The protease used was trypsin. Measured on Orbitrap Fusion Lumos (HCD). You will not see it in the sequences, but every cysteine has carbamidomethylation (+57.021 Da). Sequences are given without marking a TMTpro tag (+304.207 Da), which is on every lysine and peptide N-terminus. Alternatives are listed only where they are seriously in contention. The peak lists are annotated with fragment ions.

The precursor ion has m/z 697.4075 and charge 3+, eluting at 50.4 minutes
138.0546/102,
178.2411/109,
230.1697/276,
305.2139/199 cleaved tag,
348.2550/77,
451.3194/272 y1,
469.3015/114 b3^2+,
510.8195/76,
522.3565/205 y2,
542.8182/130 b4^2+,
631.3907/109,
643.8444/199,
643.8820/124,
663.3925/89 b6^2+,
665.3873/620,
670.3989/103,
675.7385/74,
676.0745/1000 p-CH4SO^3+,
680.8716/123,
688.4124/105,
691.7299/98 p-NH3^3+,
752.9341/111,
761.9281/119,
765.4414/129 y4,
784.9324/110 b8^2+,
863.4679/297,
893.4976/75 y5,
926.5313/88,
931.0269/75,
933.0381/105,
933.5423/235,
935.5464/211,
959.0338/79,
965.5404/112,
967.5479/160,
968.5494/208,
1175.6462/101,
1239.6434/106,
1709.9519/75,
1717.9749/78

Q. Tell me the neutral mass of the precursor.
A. The expression (m/z − 1.00728) × 3 evaluates to 2089.201 Da.

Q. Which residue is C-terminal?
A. K (lysine).

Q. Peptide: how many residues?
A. Number of residues: 10.

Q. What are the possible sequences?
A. KAEM[Oxidation]LQNEAK
Posterior probability: 99%